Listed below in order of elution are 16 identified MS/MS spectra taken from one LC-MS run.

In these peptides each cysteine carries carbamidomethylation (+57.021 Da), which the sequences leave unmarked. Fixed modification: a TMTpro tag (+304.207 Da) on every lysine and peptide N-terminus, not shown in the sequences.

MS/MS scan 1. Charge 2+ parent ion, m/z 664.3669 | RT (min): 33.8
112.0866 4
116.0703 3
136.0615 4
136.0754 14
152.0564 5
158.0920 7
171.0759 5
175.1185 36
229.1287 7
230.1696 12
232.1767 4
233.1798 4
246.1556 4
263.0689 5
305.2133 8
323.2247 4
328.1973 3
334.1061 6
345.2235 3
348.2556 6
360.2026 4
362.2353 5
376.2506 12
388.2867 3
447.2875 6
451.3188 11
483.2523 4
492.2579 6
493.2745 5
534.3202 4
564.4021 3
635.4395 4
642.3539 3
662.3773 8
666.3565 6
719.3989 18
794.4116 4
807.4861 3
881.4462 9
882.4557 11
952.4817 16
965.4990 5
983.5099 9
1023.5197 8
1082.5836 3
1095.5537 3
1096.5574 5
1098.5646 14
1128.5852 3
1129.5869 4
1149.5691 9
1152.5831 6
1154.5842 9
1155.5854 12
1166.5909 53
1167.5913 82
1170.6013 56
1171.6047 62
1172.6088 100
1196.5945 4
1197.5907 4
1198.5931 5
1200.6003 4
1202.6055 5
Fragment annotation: imm R-NH3 = 112.0866, imm Y = 136.0754, y_1-NH3 = 158.0920, y_1 = 175.1185, y_2-NH3 = 229.1287, y_2 = 246.1556, intact tag = 305.2133, y_3-NH3 = 328.1973, y_3 = 345.2235, a_1 = 348.2556, b_1 = 376.2506, b_2 = 447.2875, b_3 = 534.3202, b_4 = 662.3773, y_6 = 666.3565, b_5 = 719.3989, y_7 = 794.4116, y_8 = 881.4462, b_6 = 882.4557, y_9 = 952.4817, b_7-H2O = 965.4990, b_7 = 983.5099, b_8 = 1082.5836
Sequences that fit:
- AASQGYTVAR | 99%

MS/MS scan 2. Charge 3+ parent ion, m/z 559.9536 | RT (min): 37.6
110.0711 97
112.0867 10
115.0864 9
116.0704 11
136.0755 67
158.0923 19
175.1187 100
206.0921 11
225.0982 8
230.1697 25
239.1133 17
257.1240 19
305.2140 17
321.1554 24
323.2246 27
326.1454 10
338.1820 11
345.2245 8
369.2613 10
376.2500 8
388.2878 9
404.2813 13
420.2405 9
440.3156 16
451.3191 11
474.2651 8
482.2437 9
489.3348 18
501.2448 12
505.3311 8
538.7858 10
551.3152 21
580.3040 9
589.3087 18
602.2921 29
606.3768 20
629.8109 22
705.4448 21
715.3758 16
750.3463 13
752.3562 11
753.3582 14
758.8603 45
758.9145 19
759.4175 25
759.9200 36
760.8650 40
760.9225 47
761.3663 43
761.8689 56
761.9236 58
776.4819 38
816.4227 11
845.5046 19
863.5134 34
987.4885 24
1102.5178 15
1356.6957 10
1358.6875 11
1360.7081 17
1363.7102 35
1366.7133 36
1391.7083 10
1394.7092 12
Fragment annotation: imm R-NH3 = 112.0867, imm Y = 136.0755, y_1-NH3 = 158.0923, y_1 = 175.1187, intact tag = 305.2140, y_2-NH3 = 321.1554, y_2 = 338.1820, b_1 = 420.2405, b_6++ = 482.2437, y_3 = 501.2448, b_7++ = 538.7858, b_8-H2O++ = 580.3040, b_8++ = 589.3087, y_4 = 602.2921, y_10++ = 629.8109, y_5 = 715.3758, y_6 = 816.4227, y_8 = 987.4885, y_9 = 1102.5178
Sequences that fit:
- DRDGNTLTYYR | 99%

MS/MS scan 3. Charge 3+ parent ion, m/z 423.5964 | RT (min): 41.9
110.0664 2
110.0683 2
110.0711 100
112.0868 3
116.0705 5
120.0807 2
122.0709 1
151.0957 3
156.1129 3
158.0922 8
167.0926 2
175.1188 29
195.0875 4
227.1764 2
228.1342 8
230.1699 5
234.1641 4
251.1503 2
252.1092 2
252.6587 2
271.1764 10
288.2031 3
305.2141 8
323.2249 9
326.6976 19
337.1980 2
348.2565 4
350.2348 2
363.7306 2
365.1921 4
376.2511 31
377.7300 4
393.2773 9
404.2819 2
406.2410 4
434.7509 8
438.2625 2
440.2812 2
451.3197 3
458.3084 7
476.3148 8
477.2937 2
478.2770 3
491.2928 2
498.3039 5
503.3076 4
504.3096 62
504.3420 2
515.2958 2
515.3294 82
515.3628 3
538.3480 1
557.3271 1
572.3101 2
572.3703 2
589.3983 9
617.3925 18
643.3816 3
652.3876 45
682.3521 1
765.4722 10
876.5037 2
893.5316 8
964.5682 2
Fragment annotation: imm H = 110.0711, imm R-NH3 = 112.0868, y_1-NH3 = 158.0922, HG-CO internal = 167.0926, y_1 = 175.1188, HG internal = 195.0875, IL internal = 227.1764, GGI internal = 228.1342, IH internal = 251.1503, HGG internal = 252.1092, y_2-NH3 = 271.1764, y_2 = 288.2031, intact tag = 305.2141, y_6++ = 326.6976, a_1 = 348.2565, IHGG internal = 365.1921, b_1 = 376.2511, b_4++ = 377.7300, b_5++ = 406.2410, b_6++ = 434.7509, y_4 = 458.3084, a_2 = 476.3148, b_7++ = 491.2928, y_5-NH3 = 498.3039, b_2 = 504.3096, y_5 = 515.3294, a_3 = 589.3983, b_3 = 617.3925, y_6 = 652.3876, y_7 = 765.4722, y_8-NH3 = 876.5037, y_8 = 893.5316
Sequences that fit:
- AQIHGGILR | 99%

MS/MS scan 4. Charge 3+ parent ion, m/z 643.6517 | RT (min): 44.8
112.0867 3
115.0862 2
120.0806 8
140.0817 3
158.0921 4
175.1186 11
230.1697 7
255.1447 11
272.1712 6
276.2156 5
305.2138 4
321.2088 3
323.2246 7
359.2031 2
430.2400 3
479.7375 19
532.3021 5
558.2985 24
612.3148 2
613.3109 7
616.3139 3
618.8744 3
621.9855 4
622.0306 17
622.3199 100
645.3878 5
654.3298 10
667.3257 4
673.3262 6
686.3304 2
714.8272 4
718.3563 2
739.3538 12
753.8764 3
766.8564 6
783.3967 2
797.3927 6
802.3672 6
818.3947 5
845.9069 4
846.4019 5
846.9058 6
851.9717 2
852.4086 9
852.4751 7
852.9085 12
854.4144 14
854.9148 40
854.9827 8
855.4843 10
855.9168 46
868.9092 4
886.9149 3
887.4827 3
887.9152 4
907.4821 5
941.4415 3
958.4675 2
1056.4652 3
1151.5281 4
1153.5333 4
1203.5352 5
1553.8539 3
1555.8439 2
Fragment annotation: imm R-NH3 = 112.0867, imm F = 120.0806, y_1-NH3 = 158.0921, y_1 = 175.1186, y_2-NH3 = 255.1447, y_2 = 272.1712, intact tag = 305.2138, y_3 = 359.2031, y_4 = 430.2400, y_8++ = 479.7375, b_3-CH4SO = 532.3021, y_5 = 558.2985, precursor-CH4SO+++ = 622.3199, b_4-CH4SO = 645.3878, y_11++ = 667.3257, y_6 = 673.3262, b_9++ = 686.3304, y_13++ = 739.3538, y_7 = 802.3672, b_13-H2O++ = 868.9092, b_6-CH4SO = 907.4821, y_8-NH3 = 941.4415, y_8 = 958.4675, y_9-NH3 = 1056.4652, y_10-NH3 = 1203.5352
Sequences that fit:
- M(ox)GSIFDREDQASPR | 99%

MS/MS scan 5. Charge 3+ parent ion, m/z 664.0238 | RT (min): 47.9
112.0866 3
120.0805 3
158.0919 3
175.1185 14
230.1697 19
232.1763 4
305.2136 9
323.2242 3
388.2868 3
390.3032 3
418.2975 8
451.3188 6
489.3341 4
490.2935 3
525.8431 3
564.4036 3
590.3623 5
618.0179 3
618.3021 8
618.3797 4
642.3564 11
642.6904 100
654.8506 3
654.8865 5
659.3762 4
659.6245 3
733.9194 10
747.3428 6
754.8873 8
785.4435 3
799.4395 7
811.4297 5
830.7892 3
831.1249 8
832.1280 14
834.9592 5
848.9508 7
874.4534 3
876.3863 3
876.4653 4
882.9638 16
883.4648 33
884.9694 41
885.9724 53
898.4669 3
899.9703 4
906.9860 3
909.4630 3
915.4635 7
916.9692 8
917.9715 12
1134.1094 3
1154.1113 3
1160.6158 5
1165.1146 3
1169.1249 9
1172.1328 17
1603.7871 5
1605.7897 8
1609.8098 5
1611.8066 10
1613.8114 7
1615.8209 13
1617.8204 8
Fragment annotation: imm R-NH3 = 112.0866, y_1-NH3 = 158.0919, y_1 = 175.1185, intact tag = 305.2136, a_1 = 390.3032, b_1 = 418.2975, b_2 = 489.3341, b_4++ = 525.8431, b_5++ = 590.3623, y_6-CH4SO = 618.3021, b_3 = 618.3797, precursor-CH4SO+++ = 642.6904, b_6++ = 654.8865, b_8++ = 733.9194, y_7-CH4SO = 747.3428, b_9++ = 799.4395, b_10++ = 834.9592, y_8-CH4SO = 876.3863, b_11-NH3++ = 899.9703
Sequences that fit:
- LAEKEETGMAM(ox)R | 85%
- LAEKEETGM(ox)AMR | 5%
Positional isomers that this scan does not fully resolve.

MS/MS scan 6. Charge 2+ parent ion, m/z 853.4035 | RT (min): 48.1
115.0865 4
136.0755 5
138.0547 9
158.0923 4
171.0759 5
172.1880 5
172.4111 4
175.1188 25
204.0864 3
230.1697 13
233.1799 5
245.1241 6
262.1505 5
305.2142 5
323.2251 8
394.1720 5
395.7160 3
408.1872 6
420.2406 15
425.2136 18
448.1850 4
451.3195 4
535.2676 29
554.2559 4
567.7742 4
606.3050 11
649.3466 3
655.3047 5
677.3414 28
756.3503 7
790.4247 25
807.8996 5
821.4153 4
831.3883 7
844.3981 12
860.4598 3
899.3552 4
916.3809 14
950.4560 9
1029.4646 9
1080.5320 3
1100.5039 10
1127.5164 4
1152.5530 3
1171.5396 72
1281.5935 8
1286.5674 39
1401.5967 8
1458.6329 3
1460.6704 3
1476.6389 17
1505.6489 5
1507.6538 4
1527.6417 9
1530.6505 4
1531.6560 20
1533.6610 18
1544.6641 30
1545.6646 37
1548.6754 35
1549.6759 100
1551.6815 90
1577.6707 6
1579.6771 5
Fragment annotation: imm Y = 136.0755, y_1-NH3 = 158.0923, y_1 = 175.1188, y_2-NH3 = 245.1241, y_2 = 262.1505, intact tag = 305.2142, y_3-NH3 = 408.1872, b_1 = 420.2406, y_3 = 425.2136, b_2 = 535.2676, y_4 = 554.2559, b_3 = 606.3050, a_4 = 649.3466, y_5 = 655.3047, b_4 = 677.3414, y_6 = 756.3503, b_5 = 790.4247, precursor-H2O++ = 844.3981, y_7-NH3 = 899.3552, y_7 = 916.3809, b_6 = 950.4560, y_8 = 1029.4646, y_9 = 1100.5039, b_8 = 1152.5530, y_10 = 1171.5396, b_9 = 1281.5935, y_11 = 1286.5674
Sequences that fit:
- DDAAICTTEYSR | 99%

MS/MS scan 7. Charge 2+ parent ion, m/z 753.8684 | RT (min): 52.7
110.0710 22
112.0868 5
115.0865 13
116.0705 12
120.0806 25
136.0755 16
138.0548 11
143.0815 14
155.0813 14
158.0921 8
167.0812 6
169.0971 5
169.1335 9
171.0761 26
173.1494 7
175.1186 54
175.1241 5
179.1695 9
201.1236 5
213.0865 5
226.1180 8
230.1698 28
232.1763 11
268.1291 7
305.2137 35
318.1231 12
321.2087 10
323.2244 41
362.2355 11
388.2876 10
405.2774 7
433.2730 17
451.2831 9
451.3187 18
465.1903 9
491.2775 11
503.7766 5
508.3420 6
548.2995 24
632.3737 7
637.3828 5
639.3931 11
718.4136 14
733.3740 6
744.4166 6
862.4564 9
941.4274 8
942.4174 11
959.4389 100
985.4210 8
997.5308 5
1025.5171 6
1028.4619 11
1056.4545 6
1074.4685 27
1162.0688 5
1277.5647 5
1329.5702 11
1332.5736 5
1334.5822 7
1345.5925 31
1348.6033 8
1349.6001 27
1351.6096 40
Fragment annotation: imm R-NH3 = 112.0868, imm F = 120.0806, imm Y = 136.0755, y_1-NH3 = 158.0921, y_1 = 175.1186, intact tag = 305.2137, y_2-NH3 = 318.1231, a_1 = 405.2774, b_1 = 433.2730, y_3-NH3 = 465.1903, b_2 = 548.2995, b_5 = 862.4564, y_7-H2O = 941.4274, y_7-NH3 = 942.4174, y_7 = 959.4389, a_6 = 997.5308, b_6 = 1025.5171, y_8-H2O = 1056.4545, y_8 = 1074.4685
Sequences that fit:
- QDQSVYFCR | 98%

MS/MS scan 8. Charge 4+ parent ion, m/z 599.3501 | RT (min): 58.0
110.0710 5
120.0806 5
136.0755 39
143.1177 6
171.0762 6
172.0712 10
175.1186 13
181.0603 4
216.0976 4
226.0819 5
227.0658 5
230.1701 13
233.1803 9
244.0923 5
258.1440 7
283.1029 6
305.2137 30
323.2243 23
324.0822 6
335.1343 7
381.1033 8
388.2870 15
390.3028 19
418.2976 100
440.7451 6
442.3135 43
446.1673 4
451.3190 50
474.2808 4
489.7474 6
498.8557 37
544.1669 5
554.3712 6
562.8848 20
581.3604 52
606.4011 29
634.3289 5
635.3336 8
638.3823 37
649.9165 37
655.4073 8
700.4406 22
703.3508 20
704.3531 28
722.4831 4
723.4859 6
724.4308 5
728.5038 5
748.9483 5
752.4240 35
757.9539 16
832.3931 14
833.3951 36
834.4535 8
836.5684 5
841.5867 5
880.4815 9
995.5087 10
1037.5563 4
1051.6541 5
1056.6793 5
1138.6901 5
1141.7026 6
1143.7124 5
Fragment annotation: imm Y = 136.0755, GN internal = 172.0712, SQ internal = 216.0976, QD internal = 244.0923, intact tag = 305.2137, YGN internal = 335.1343, a_1 = 390.3028, b_1 = 418.2976, y_2++ = 442.3135, y_1 = 451.3190, y_3++ = 498.8557, y_4-NH3++ = 554.3712, y_4++ = 562.8848, b_2 = 581.3604, y_5++ = 606.4011, b_3 = 638.3823, y_6++ = 649.9165, y_7++ = 700.4406, a_4 = 724.4308, y_8-H2O++ = 748.9483, b_4 = 752.4240, y_8++ = 757.9539, b_5 = 880.4815, b_6 = 995.5087
Sequences that fit:
- IYGNQDTSSQLKK | 99%

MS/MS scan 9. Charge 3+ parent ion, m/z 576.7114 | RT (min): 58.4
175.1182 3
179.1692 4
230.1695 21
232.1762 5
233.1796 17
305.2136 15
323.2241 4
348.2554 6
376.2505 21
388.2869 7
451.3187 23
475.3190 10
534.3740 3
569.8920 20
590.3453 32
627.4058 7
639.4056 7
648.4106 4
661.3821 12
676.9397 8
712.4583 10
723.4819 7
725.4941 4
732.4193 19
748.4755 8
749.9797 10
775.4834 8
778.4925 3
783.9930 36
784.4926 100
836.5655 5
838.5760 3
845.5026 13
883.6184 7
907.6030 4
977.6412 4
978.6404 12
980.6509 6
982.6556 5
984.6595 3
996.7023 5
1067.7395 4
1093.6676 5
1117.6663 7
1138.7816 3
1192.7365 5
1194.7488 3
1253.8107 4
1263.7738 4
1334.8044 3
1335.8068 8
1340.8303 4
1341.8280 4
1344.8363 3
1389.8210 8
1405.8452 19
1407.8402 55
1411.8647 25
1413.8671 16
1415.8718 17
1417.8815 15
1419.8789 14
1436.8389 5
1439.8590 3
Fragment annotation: intact tag = 305.2136, a_1 = 348.2554, b_1 = 376.2505, y_1 = 451.3187, b_2 = 475.3190, y_4++ = 534.3740, y_5++ = 569.8920, b_3 = 590.3453, y_6++ = 627.4058, b_7++ = 639.4056, b_4 = 661.3821, y_7++ = 676.9397, b_5 = 732.4193, b_6 = 845.5026, y_2 = 883.6184, y_3 = 996.7023, y_4 = 1067.7395, y_5 = 1138.7816, y_6 = 1253.8107
Sequences that fit:
- AVDAALKK | 99%

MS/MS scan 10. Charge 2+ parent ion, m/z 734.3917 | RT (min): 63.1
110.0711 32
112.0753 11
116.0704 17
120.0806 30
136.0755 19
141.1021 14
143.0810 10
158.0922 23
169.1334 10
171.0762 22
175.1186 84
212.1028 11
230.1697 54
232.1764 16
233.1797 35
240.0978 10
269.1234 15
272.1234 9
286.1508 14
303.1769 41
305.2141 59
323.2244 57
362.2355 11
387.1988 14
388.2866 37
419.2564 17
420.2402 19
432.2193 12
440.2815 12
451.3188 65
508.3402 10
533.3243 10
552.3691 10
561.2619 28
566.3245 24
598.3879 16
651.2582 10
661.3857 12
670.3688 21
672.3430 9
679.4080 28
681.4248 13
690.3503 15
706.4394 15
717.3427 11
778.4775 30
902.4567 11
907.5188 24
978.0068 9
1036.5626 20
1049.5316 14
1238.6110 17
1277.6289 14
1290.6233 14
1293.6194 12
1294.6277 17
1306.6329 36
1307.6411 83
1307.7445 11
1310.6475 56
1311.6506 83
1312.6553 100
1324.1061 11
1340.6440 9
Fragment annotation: imm F = 120.0806, y_1-NH3 = 158.0922, y_1 = 175.1186, y_2-NH3 = 286.1508, y_2 = 303.1769, intact tag = 305.2141, b_1 = 419.2564, y_3 = 432.2193, y_4 = 561.2619, b_2 = 566.3245, b_3 = 679.4080, b_4 = 778.4775, y_7 = 902.4567, b_5 = 907.5188, b_6 = 1036.5626, y_8 = 1049.5316
Sequences that fit:
- NFLVEEEQR | 99%

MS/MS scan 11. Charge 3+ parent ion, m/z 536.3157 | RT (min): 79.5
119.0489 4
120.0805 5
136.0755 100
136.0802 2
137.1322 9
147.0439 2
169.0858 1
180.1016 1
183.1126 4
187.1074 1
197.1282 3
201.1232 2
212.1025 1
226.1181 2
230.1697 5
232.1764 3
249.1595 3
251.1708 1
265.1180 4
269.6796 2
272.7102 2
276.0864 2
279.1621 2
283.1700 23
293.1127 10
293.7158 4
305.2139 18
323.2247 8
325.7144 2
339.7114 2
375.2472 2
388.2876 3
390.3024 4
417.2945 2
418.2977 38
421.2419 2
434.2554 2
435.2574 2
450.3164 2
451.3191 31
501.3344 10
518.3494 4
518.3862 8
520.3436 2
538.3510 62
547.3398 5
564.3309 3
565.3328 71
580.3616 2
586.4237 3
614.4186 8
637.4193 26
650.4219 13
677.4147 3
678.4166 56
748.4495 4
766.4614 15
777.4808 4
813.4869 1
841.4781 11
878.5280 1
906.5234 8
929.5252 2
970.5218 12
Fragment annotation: imm Y = 136.0755, VS internal = 187.1074, YE-CO internal = 265.1180, y_2++ = 269.6796, YE internal = 293.1127, intact tag = 305.2139, a_1 = 390.3024, b_1 = 418.2977, y_1 = 451.3191, b_2-CH4SO = 501.3344, y_2-H2O = 520.3436, y_2 = 538.3510, b_2 = 565.3328, b_3-CH4SO = 614.4186, y_3 = 637.4193, a_3 = 650.4219, b_3 = 678.4166, y_4-H2O = 748.4495, y_4 = 766.4614, b_4-CH4SO = 777.4808, a_4 = 813.4869, b_4 = 841.4781, b_5-CH4SO = 906.5234, y_5 = 929.5252, b_5 = 970.5218
Sequences that fit:
- LM(ox)IYEVSK | 99%

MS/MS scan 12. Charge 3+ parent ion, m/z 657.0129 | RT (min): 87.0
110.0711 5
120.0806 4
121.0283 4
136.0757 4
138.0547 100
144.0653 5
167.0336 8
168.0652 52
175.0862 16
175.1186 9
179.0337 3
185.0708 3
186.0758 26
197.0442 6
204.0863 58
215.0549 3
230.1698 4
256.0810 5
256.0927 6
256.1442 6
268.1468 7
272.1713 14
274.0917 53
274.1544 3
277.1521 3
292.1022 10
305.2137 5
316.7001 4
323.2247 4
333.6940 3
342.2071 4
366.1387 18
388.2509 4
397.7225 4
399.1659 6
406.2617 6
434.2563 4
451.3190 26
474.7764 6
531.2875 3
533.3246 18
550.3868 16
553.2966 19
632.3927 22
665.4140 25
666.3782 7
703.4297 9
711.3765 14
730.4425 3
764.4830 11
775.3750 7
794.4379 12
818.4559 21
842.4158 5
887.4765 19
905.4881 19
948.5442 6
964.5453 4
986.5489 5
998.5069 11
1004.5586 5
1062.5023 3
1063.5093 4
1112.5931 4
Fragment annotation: y_1 = 175.1186, intact tag = 305.2137, b_1 = 406.2617, y_4 = 531.2875, b_2 = 553.2966, b_3 = 666.3782, y_6-CH4SO = 711.3765, b_4-CH4SO = 730.4425, y_6 = 775.3750, b_4 = 794.4379, y_7-CH4SO = 842.4158, b_6 = 964.5453, y_9-CH4SO = 998.5069, y_9 = 1062.5023
Sequences that fit:
- TM(ox)LQIGVMPM(ox)LNER | 90%

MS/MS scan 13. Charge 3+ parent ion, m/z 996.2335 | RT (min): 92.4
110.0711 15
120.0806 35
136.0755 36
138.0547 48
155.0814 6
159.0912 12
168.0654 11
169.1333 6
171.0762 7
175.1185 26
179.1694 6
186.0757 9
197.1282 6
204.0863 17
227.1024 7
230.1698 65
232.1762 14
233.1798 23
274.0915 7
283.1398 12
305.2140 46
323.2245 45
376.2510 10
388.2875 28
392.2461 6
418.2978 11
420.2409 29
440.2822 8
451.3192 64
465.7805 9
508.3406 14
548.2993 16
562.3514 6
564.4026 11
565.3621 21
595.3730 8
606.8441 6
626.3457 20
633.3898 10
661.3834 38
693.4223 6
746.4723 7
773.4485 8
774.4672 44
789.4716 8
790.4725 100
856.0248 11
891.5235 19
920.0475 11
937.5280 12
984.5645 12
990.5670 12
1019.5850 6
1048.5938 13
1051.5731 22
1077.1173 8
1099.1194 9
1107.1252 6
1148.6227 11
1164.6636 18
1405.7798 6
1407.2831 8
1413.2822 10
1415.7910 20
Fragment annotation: imm Y = 136.0755, intact tag = 305.2140, a_1 = 392.2461, b_1 = 420.2409, y_1 = 451.3192, b_2 = 548.2993, KE internal = 562.3514, y_2 = 565.3621, a_3 = 633.3898, b_3 = 661.3834, y_3 = 693.4223, a_4 = 746.4723, y_4-NH3 = 773.4485, b_4 = 774.4672, y_4 = 790.4725, y_5 = 891.5235, b_10++ = 920.0475, b_5 = 937.5280, b_11++ = 984.5645, precursor-NH3+++ = 990.5670, y_6 = 1019.5850, b_12++ = 1048.5938, b_6 = 1051.5731, b_13++ = 1099.1194, y_13++ = 1107.1252, y_7 = 1148.6227, b_7 = 1164.6636
Sequences that fit:
- DQLIYNLLKEEQTPQNK | 99%

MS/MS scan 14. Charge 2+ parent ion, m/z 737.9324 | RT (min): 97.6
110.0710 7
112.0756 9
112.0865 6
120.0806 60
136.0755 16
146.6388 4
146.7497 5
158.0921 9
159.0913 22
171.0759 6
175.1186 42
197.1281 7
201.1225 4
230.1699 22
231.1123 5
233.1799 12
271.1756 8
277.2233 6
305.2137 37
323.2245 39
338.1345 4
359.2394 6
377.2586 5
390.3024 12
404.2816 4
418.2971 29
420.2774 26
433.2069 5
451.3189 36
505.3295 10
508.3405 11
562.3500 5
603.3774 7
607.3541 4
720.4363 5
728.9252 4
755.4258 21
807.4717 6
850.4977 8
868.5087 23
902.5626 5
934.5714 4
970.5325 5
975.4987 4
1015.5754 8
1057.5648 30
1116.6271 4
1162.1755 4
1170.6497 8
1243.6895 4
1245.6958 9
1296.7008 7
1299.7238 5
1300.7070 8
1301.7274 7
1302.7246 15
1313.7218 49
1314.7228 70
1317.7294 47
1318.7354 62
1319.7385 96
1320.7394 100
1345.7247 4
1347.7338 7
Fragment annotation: imm R-NH3 = 112.0865, imm F = 120.0806, imm Y = 136.0755, y_1-NH3 = 158.0921, y_1 = 175.1186, y_2-NH3 = 271.1756, intact tag = 305.2137, SYS internal = 338.1345, y_3 = 359.2394, a_1 = 390.3024, b_1 = 418.2971, b_2 = 505.3295, y_5 = 607.3541, y_6 = 720.4363, precursor-H2O++ = 728.9252, b_4 = 755.4258, y_7 = 807.4717, b_5-H2O = 850.4977, b_5 = 868.5087, y_8 = 970.5325, b_6 = 1015.5754, y_9 = 1057.5648, b_7 = 1116.6271
Sequences that fit:
- ISYSLFTALR | 99%

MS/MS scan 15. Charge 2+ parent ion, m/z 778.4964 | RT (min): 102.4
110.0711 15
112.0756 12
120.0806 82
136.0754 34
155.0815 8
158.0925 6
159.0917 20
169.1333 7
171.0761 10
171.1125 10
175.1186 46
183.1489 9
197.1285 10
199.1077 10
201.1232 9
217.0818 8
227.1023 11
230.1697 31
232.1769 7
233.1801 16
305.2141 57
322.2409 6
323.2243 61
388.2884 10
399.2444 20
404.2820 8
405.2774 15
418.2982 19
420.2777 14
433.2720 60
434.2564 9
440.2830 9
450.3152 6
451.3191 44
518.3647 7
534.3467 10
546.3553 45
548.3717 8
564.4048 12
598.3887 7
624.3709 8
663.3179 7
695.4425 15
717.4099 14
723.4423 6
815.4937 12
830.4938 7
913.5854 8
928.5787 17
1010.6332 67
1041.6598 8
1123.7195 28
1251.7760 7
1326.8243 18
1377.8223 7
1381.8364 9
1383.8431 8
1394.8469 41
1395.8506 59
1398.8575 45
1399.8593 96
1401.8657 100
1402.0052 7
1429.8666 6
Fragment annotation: y_1-NH3 = 158.0925, y_1 = 175.1186, intact tag = 305.2141, a_1 = 405.2774, b_1 = 433.2720, a_2 = 518.3647, b_2 = 546.3553, PTALLQ internal = 624.3709, b_5 = 815.4937, y_8 = 913.5854, b_6 = 928.5787, y_9 = 1010.6332, b_7 = 1041.6598, y_10 = 1123.7195
Sequences that fit:
- QLPTALLQVLR | 99%

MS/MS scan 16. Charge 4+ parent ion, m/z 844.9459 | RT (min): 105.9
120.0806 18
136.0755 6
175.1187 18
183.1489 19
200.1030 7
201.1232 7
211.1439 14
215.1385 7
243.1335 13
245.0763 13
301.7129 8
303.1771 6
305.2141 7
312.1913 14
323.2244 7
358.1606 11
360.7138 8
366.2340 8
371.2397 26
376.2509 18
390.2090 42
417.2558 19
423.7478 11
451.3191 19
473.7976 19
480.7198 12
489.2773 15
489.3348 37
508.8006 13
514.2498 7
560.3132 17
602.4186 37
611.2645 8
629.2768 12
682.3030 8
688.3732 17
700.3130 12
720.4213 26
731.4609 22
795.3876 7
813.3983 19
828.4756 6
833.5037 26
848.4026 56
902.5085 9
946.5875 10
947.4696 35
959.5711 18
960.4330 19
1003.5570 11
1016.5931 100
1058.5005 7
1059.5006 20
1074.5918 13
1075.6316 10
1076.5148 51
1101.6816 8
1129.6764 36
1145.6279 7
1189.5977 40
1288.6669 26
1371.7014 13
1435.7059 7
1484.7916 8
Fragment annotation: y_1 = 175.1187, LP-CO internal = 183.1489, QA internal = 200.1030, LP internal = 211.1439, LT internal = 215.1385, LE internal = 243.1335, ED internal = 245.0763, y_2 = 303.1771, intact tag = 305.2141, PLT internal = 312.1913, LED internal = 358.1606, b_1 = 376.2509, y_3 = 390.2090, y_4 = 489.2773, b_2 = 489.3348, PLTSD internal = 514.2498, y_5 = 560.3132, b_3 = 602.4186, PLTSDD internal = 629.2768, y_6 = 688.3732, b_4 = 731.4609, b_5-H2O = 828.4756, y_7 = 848.4026, y_8 = 947.4696, b_6 = 959.5711, b_7 = 1016.5931, y_9-H2O = 1058.5005, y_9 = 1076.5148, a_8 = 1101.6816, b_8 = 1129.6764, y_10 = 1189.5977, y_11 = 1288.6669, y_12-CH4SO = 1371.7014, y_12 = 1435.7059, y_13-CH4SO = 1484.7916
Sequences that fit:
- AILEDLGLPLTSDDALM(ox)VLEVCQAVSQR | 99%

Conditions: Species of origin: Homo sapiens. The digesting enzyme was trypsin. The measurements used Orbitrap Exploris 480 as the mass spectrometer and HCD for fragmentation.